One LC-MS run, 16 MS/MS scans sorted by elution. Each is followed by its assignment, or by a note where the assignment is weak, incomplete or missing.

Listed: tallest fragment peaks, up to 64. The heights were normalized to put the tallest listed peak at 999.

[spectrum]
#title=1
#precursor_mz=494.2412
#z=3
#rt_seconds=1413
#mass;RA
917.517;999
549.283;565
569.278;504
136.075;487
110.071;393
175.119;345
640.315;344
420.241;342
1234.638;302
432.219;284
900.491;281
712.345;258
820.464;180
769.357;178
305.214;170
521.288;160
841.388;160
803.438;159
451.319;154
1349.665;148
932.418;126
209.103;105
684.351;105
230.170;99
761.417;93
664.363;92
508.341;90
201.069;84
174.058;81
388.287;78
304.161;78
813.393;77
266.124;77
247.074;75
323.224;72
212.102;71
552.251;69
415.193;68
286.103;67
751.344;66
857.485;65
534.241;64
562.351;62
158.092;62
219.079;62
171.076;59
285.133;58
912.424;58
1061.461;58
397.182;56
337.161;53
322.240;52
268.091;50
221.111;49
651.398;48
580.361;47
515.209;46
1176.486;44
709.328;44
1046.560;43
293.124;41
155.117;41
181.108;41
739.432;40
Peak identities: 110.071 = Imm-H | 136.075 = Imm-Y | 158.092 = y1-NH3 | 175.119 = y1 | 181.108 = int(AH-CO) | 209.103 = int(AH) | 266.124 = int(HQ) | 304.161 = y2 | 305.214 = cleaved tag | 337.161 = int(AHQ) | 415.193 = y3-NH3 | 420.241 = b1 | 432.219 = y3 | 521.288 = a2 | 549.283 = b2 | 552.251 = y4-NH3 | 569.278 = y4 | 640.315 = y5 | 684.351 = a3 | 712.345 = b3 | 751.344 = y6-H2O | 769.357 = y6 | 813.393 = a4 | 841.388 = b4 | 912.424 = b5 | 932.418 = y7 | 1061.461 = y8
Candidates:
- [TMTpro]-DEYEAHQER (0.90)
Chemical formula: C56[13C]7H94N16[15N]2O23
Precursor error: +6.9 ppm
Protein's organism: Mus musculus

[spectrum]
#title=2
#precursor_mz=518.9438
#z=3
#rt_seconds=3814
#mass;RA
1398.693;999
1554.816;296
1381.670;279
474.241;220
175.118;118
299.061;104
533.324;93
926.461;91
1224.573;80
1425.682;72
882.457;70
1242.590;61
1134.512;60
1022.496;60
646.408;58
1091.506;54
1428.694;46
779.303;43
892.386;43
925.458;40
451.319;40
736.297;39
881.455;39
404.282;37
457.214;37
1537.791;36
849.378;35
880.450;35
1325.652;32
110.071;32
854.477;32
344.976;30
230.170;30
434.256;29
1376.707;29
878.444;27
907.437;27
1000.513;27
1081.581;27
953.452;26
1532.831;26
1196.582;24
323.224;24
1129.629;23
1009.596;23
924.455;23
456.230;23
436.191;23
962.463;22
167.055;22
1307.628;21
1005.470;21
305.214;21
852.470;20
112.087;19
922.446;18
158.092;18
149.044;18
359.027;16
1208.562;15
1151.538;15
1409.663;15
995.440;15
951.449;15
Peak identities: 112.087 = Imm-R-NH3 | 158.092 = y1-NH3 | 175.118 = y1 | 305.214 = cleaved tag | 404.282 = b1 | 456.230 = y4-H2O | 457.214 = y4-NH3 | 474.241 = y4 | 533.324 = b2 | 646.408 = b3 | 779.303 = y7-NH3 | 892.386 = y8-NH3 | 1005.470 = y9-NH3 | 1022.496 = y9 | 1081.581 = b7 | 1134.512 = y10-NH3 | 1151.538 = y10 | 1554.816 = p
Candidates:
- [TMTpro]-VEIIANDQGNR plus a sodium ion in place of a proton (+21.982 Da), site not determined (0.90)

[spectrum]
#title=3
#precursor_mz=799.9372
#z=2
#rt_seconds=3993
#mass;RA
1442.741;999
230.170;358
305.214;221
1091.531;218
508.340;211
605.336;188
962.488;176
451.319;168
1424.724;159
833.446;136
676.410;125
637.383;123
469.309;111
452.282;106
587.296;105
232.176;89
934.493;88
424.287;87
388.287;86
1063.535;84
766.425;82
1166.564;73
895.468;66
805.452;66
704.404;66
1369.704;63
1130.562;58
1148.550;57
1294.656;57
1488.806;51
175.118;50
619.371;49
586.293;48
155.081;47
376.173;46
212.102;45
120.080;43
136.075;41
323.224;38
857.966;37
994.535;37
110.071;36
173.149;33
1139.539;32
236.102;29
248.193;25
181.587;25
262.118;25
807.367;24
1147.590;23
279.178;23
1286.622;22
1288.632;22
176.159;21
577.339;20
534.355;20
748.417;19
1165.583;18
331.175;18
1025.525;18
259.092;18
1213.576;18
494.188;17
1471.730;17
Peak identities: 110.071 = Imm-H | 120.080 = Imm-F | 305.214 = cleaved tag | 424.287 = a1 | 451.319 = y1 | 452.282 = b1 | 508.340 = y2 | 577.339 = a2 | 605.336 = b2 | 619.371 = y3-H2O | 637.383 = y3 | 676.410 = a3 | 704.404 = b3 | 748.417 = y4-H2O | 766.425 = y4 | 805.452 = a4 | 833.446 = b4 | 895.468 = y5 | 934.493 = a5 | 962.488 = b5 | 994.535 = y6 | 1063.535 = a6 | 1091.531 = b6 | 1147.590 = y7 | 1148.550 = b7
Candidates:
- [TMTpro]-FH[Oxidation]VEEEGK[TMTpro] (0.90)
Chemical formula: C59[13C]14H113N13[15N]4O22
Precursor error: +0.1 ppm

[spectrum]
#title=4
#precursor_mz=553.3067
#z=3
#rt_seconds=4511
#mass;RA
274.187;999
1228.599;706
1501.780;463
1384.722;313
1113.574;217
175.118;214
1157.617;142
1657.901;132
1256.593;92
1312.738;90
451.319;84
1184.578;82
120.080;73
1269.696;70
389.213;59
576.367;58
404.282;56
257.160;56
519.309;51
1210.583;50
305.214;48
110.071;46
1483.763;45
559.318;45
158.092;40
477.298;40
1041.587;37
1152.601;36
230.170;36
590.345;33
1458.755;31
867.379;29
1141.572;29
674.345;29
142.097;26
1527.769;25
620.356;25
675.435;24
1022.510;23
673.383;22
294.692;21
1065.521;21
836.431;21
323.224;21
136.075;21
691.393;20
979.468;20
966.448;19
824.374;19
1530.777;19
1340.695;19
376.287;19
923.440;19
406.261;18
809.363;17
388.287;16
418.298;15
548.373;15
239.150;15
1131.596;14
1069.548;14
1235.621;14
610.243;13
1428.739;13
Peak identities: 158.092 = y1-NH3 | 175.118 = y1 | 257.160 = y2-NH3 | 274.187 = y2 | 305.214 = cleaved tag | 389.213 = y3 | 406.261 = b1 | 477.298 = b2 | 548.373 = a3 | 576.367 = b3 | 610.243 = y5-NH3 | 675.435 = b4 | 867.379 = y8-NH3 | 966.448 = y9-NH3 | 1065.521 = y10-NH3 | 1235.621 = y12-NH3 | 1269.696 = b10 | 1384.722 = b11 | 1657.901 = p
Candidates:
- [TMTpro]-TAVVVGTVTDDVR + a sodium ion in place of a proton (+21.982 Da) (site open) (0.90)
Protein's organism: Mus musculus

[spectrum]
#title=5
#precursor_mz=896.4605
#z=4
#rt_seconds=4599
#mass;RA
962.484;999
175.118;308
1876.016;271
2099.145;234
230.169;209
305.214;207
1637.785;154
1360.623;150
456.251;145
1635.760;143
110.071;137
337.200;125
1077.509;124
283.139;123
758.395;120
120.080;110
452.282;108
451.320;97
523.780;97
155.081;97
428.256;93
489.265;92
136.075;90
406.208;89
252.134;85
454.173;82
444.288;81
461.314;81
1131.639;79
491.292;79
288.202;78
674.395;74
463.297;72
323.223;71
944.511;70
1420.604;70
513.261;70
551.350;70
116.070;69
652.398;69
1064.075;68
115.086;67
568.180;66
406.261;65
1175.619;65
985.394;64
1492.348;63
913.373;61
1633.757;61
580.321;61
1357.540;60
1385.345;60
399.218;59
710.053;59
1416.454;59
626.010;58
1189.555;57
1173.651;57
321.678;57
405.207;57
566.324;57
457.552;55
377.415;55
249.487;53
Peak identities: 120.080 = Imm-F | 175.118 = y1 | 252.134 = int(PGP) | 283.139 = int(PGQ) | 288.202 = y2 | 305.214 = cleaved tag | 337.200 = b3++ | 406.208 = int(PGPPG) | 461.314 = b1 | 523.780 = b8++ | 580.321 = b9++ | 758.395 = y7 | 962.484 = y9 | 1077.509 = y10 | 1360.623 = y13
Candidates:
- [TMTpro]-RPDTGASGLPGRPGPPGPPGPPGEN[Deamidated]GFPGQMGIR (0.90)
Chemical formula: C150[13C]7H245N45[15N]2O47S
Precursor error: +0.2 ppm
Protein's organism: Mus musculus

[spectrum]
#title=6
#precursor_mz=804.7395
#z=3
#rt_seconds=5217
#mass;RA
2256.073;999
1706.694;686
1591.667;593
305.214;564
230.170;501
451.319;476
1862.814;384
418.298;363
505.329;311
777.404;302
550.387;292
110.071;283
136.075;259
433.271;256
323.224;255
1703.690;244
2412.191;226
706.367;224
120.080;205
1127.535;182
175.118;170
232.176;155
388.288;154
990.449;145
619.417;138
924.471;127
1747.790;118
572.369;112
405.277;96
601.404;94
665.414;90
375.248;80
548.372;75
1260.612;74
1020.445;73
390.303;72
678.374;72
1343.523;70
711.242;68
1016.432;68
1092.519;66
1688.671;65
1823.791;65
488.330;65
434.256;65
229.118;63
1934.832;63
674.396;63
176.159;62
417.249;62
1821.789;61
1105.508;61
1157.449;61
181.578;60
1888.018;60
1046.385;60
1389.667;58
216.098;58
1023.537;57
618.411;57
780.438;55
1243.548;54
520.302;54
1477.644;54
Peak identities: 120.080 = Imm-F | 305.214 = cleaved tag | 405.277 = a1 | 433.271 = b1 | 451.319 = y1 | 520.302 = b2 | 550.387 = y2 | 665.414 = y3 | 678.374 = a4 | 706.367 = b4 | 777.404 = b5 | 780.438 = y4 | 924.471 = b6 | 1023.537 = b7 | 1260.612 = y8 | 1389.667 = y9 | 1747.790 = b13 | 1862.814 = b14 | 2412.191 = p
Candidates:
- [TMTpro]-QSGEAFVELESEDDVK[TMTpro] and a sodium ion in place of a proton (+21.982 Da), position not fixed by the fragments (0.90)
Protein's organism: Mus musculus

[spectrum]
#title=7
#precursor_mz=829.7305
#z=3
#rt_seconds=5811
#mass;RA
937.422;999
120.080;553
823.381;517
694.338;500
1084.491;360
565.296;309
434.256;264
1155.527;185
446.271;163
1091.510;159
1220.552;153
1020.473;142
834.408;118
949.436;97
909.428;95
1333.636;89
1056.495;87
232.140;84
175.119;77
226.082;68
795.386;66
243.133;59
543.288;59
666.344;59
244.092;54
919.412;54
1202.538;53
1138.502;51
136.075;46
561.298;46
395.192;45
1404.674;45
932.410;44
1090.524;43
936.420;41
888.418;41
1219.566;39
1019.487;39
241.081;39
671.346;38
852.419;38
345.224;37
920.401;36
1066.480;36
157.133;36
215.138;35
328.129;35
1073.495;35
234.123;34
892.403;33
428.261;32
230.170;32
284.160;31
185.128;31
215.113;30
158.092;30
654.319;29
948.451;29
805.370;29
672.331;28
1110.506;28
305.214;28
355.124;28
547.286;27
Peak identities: nothing assigned
Candidates: no reliable match

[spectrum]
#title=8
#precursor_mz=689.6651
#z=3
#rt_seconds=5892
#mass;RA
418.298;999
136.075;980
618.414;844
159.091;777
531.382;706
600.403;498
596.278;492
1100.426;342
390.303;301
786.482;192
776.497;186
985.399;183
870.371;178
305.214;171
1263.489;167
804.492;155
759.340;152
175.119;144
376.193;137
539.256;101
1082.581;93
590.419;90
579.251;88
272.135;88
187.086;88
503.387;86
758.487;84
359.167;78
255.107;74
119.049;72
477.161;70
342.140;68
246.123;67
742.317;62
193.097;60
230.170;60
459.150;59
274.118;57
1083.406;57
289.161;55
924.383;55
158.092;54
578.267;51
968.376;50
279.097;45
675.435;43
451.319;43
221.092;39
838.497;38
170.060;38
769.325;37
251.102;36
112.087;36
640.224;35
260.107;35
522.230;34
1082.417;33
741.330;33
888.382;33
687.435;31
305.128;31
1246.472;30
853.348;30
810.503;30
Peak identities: 112.087 = Imm-R-NH3 | 136.075 = Imm-Y | 158.092 = y1-NH3 | 159.091 = Imm-W | 175.119 = y1 | 193.097 = int(YG-CO) | 221.092 = int(YG) | 246.123 = int(SW-CO) | 251.102 = int(YS) | 272.135 = y2-NH3 | 274.118 = int(SW) | 279.097 = int(YD) | 289.161 = y2 | 305.214 = cleaved tag | 359.167 = y3-NH3 | 376.193 = y3 | 390.303 = a1 | 418.298 = b1 | 503.387 = a2 | 522.230 = y4-NH3 | 531.382 = b2 | 539.256 = y4 | 578.267 = y5-H2O | 579.251 = y5-NH3 | 590.419 = a3 | 596.278 = y5 | 600.403 = b3-H2O | 618.414 = b3 | 741.330 = y6-H2O | 742.317 = y6-NH3 | 759.340 = y6 | 776.497 = a4 | 786.482 = b4-H2O | 804.492 = b4 | 870.371 = y7-H2O | 888.382 = y7 | 968.376 = y8-NH3 | 985.399 = y8 | 1082.417 = y9-H2O | 1082.581 = b6 | 1083.406 = y9-NH3 | 1100.426 = y9 | 1246.472 = y10-NH3 | 1263.489 = y10
Candidates:
- [TMTpro]-LISWYDN[Ammonia-loss]EYGYSNR (0.90)
Chemical formula: C89[13C]7H132N20[15N]2O29
Precursor error: +1.4 ppm

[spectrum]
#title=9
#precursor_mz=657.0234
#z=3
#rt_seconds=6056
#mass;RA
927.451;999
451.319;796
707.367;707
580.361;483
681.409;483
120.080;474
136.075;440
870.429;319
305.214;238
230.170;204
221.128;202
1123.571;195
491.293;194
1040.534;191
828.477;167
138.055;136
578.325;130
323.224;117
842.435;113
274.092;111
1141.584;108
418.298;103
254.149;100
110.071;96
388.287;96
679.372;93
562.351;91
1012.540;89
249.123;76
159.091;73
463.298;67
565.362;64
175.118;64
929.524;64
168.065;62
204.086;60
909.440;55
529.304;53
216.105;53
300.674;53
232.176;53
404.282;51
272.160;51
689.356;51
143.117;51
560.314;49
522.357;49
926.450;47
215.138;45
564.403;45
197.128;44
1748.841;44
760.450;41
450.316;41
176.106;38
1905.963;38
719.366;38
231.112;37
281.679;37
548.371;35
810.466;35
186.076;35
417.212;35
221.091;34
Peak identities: 120.080 = Imm-F | 136.075 = Imm-Y | 159.091 = Imm-W | 197.128 = int(LT-H2O) | 215.138 = int(LT) | 221.091 = int(YG) | 221.128 = int(TF-CO) | 231.112 = int(TF-H2O) | 249.123 = int(TF) | 254.149 = int(GLT-H2O) | 272.160 = int(GLT) | 281.679 = y2-H2O++ | 305.214 = cleaved tag | 451.319 = y1 | 560.314 = b2-H2O | 562.351 = y2-H2O | 578.325 = b2 | 580.361 = y2 | 679.372 = a3 | 681.409 = y3 | 689.356 = b3-H2O | 707.367 = b3 | 810.466 = y4-H2O | 828.477 = y4 | 842.435 = a4 | 870.429 = b4 | 909.440 = b5-H2O | 927.451 = b5 | 929.524 = y5 | 1012.540 = a6 | 1040.534 = b6 | 1123.571 = b7-H2O | 1141.584 = b7
Candidates:
- [TMTpro]-W[Oxidation]AEYGLTFTEK[TMTpro] (0.30)

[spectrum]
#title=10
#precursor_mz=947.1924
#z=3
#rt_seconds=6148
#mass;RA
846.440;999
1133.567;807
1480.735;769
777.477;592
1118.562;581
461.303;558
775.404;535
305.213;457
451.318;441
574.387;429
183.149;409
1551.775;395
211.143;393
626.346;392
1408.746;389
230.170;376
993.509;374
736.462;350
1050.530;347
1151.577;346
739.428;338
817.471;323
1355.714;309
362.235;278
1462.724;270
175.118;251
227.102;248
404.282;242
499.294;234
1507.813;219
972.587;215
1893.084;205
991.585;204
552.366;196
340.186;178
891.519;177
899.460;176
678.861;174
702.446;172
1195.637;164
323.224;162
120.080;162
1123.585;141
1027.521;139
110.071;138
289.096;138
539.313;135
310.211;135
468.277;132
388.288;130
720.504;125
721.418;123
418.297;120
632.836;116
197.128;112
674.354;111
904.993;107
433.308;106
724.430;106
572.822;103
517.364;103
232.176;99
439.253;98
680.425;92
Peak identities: 175.118 = y1 | 305.213 = cleaved tag | 362.235 = b1 | 433.308 = a2 | 461.303 = b2 | 574.387 = b3 | 702.446 = b4 | 736.462 = y3 | 817.471 = b5 | 1118.562 = b8 | 1195.637 = y7 | 1408.746 = y9 | 1507.813 = y10
Candidates:
- [TMTpro]-GVLQDGEDVLVNVNMVDK[TMTpro]ER isolated at M+2 (0.90)
Chemical formula: C109[13C]14H207N29[15N]4O40S
Protein's organism: Mus musculus

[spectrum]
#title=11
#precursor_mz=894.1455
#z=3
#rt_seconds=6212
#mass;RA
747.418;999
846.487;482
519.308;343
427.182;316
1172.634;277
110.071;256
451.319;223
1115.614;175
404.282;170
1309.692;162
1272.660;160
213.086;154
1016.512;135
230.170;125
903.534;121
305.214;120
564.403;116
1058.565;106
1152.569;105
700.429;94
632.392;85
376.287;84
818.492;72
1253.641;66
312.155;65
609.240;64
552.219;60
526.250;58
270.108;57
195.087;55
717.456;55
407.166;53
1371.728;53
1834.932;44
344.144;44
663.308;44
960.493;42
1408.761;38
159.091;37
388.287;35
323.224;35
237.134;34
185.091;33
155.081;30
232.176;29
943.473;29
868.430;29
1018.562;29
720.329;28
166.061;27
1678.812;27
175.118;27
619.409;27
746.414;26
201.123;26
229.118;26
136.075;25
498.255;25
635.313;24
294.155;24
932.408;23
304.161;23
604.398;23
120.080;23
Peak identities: 110.071 = Imm-H | 155.081 = int(GP) | 159.091 = Imm-W | 185.091 = int(PD-CO) | 195.087 = int(HG) | 201.123 = int(DI-CO) | 213.086 = int(PD) | 229.118 = int(DI) | 237.134 = int(VH) | 270.108 = int(GPD) | 294.155 = int(VHG) | 305.214 = cleaved tag | 312.155 = int(DVP) | 344.144 = int(DID) | 376.287 = a1 | 404.282 = b1 | 407.166 = int(HGPD) | 427.182 = int(DVPD) | 451.319 = y1 | 519.308 = b2 | 526.250 = int(PDVDV) | 552.219 = int(PDWH[Oxidation]) | 564.403 = y2 | 604.398 = a3 | 632.392 = b3 | 663.308 = int(PDVDVH) | 700.429 = y3-NH3 | 717.456 = y3 | 747.418 = b4 | 818.492 = a5 | 846.487 = b5 | 903.534 = y4 | 1016.512 = y15-NH3++ | 1018.562 = y5 | 1058.565 = b7 | 1115.614 = y6 | 1172.634 = y7 | 1272.660 = b9 | 1309.692 = y8 | 1371.728 = b10 | 1408.761 = y9 | 1834.932 = y13
Candidates:
- [TMTpro]-VDIDVPDVDVHGPDWH[Oxidation]LK[TMTpro] (0.75)

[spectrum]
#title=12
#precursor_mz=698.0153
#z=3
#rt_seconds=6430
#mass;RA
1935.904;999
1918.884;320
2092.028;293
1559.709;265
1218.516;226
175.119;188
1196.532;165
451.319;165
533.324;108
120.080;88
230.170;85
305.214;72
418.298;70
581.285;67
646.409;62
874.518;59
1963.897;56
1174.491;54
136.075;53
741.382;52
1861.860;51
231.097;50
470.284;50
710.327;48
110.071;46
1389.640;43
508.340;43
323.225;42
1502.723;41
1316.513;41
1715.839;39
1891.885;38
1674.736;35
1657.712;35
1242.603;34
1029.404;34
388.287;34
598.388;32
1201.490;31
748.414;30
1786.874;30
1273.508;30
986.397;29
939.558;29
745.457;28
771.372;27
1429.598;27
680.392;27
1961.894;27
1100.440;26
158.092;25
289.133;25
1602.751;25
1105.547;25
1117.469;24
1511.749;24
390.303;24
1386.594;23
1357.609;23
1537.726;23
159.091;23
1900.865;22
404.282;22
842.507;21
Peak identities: 120.080 = Imm-F | 158.092 = y1-NH3 | 175.119 = y1 | 289.133 = y2-NH3 | 305.214 = cleaved tag | 390.303 = a1 | 418.298 = b1 | 533.324 = b2 | 581.285 = y5 | 646.409 = b3 | 710.327 = y6 | 874.518 = b5 | 1029.404 = y9-NH3 | 1100.440 = y10-NH3 | 1117.469 = y10 | 1201.490 = y11-NH3 | 1218.516 = y11 | 1316.513 = y12-NH3 | 1429.598 = y13-NH3 | 1511.749 = b11 | 1559.709 = y14 | 1657.712 = y15-NH3 | 1674.736 = y15 | 1715.839 = b13 | 1786.874 = b14 | 2092.028 = p
Candidates:
- [TMTpro]-LDILDTAGQEEFGAMR, carrying a sodium ion in place of a proton (+21.982 Da) at an undetermined site (0.90)

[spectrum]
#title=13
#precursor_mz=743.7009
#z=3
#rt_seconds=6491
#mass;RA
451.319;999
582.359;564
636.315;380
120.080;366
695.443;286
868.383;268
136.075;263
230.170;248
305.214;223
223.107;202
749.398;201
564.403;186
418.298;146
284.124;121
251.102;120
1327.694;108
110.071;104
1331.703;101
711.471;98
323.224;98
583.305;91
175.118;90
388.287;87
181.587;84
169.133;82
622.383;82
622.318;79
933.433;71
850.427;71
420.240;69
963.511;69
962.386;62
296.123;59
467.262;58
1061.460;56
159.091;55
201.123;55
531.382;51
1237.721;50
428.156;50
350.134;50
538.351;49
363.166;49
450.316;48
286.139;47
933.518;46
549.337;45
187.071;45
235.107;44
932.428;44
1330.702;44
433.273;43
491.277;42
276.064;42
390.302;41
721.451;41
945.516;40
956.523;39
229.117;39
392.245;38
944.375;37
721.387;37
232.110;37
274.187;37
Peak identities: 120.080 = Imm-F | 136.075 = Imm-Y | 223.107 = a2 | 251.102 = b2 | 286.139 = int(GEV) | 305.214 = cleaved tag | 350.134 = int(YGE) | 363.166 = int(FSQ) | 451.319 = y1 | 582.359 = y2 | 695.443 = y3 | 944.375 = b8-H2O | 962.386 = b8 | 1061.460 = b9
Candidates:
- SYFSQYGEVVDC[Carbamidomethyl]VIMK[TMTpro] (0.90)
Chemical formula: C94[13C]7H154N20[15N]2O30S2
Precursor error: -0.4 ppm
Protein's organism: Mus musculus

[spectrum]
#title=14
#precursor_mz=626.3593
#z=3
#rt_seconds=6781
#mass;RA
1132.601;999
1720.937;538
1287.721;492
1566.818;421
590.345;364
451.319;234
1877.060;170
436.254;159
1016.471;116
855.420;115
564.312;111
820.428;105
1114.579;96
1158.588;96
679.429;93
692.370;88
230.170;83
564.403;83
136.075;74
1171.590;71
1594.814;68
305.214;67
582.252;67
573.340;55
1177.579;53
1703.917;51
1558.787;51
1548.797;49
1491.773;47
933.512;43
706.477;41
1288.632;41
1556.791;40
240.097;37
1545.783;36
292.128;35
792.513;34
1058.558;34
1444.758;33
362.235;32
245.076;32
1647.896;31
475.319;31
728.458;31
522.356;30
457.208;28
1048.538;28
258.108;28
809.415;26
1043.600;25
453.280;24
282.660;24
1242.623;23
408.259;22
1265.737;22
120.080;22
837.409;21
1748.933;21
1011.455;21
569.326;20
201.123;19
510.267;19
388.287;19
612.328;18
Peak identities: 120.080 = Imm-F | 305.214 = cleaved tag | 362.235 = b1 | 451.319 = y1 | 475.319 = b2 | 522.356 = y2 | 582.252 = int(PFSLD[Cation:Na]) | 590.345 = b3 | 706.477 = y4 | 1043.600 = y7 | 1171.590 = b8 | 1242.623 = b9 | 1287.721 = y9 | 1877.060 = p
Candidates:
- [TMTpro]-GIDPFSLDALAK[TMTpro] with a sodium ion in place of a proton (+21.982 Da); the site is not settled (0.90)
Protein's organism: Mus musculus

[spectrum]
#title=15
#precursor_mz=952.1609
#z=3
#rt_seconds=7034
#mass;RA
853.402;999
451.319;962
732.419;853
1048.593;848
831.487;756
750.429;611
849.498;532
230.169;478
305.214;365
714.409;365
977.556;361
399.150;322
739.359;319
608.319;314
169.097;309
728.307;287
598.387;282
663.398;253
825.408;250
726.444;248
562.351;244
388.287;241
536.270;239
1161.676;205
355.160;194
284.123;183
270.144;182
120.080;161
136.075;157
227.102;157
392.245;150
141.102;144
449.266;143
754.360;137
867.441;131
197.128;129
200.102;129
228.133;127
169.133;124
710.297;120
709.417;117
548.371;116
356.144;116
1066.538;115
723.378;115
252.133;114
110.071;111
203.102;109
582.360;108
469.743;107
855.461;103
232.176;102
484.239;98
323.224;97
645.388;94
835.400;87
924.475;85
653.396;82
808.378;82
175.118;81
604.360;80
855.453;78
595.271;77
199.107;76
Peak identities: 120.080 = Imm-F | 136.075 = Imm-Y | 252.133 = int(PAT-H2O) | 270.144 = int(PAT) | 284.123 = int(PAD) | 305.214 = cleaved tag | 399.150 = int(PADD) | 449.266 = b2 | 536.270 = y5 | 562.351 = b3 | 645.388 = b4-H2O | 663.398 = b4 | 732.419 = b5-H2O | 750.429 = b5 | 831.487 = b6-H2O | 849.498 = b6 | 977.556 = b7 | 1048.593 = b8 | 1161.676 = b9
Candidates:
- [TMTpro]-GSITSVQAIYVPADDLTDPAPATTF (0.90)
Chemical formula: C122[13C]7H201N27[15N]2O43
Precursor error: +0.0 ppm
Protein's organism: Mus musculus

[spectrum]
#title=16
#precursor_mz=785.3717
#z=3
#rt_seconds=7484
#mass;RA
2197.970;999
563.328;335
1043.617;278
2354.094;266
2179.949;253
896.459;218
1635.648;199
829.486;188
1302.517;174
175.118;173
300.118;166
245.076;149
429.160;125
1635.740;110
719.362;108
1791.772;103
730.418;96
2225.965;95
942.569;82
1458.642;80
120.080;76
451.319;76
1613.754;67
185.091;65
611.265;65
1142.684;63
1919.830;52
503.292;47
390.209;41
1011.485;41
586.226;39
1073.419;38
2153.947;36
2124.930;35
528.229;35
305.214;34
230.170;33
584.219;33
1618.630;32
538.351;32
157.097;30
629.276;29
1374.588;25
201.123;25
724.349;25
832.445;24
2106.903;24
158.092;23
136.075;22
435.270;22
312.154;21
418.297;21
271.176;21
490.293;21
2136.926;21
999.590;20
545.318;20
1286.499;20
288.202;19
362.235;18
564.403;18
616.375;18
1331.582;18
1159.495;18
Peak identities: 120.080 = Imm-F | 158.092 = y1-NH3 | 175.118 = y1 | 271.176 = y2-NH3 | 288.202 = y2 | 305.214 = cleaved tag | 362.235 = b1 | 435.270 = y3 | 490.293 = b2 | 545.318 = y4-H2O | 563.328 = y4 | 719.362 = b4 | 832.445 = b5 | 896.459 = y7 | 1011.485 = y8 | 1374.588 = y12-NH3 | 1458.642 = b11 | 1635.740 = y14 | 1791.772 = b14 | 1919.830 = b15 | 2354.094 = p
Candidates:
- [TMTpro]-GQNDLMGTAEDFADQFLR, carrying a sodium ion in place of a proton (+21.982 Da) at an undetermined site (0.90)
Protein's organism: Mus musculus

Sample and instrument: The sample was obtained from Mus musculus. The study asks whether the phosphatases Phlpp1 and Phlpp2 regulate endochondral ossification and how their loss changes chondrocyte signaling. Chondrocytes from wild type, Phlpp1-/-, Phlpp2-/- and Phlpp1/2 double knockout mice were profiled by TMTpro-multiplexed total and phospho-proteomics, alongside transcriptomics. Experimental condition: material: chondrocytes; extract: total protein (unenriched); fraction: 11. Protein digestion was performed with trypsin. Instrument for these spectra: Orbitrap Fusion Lumos.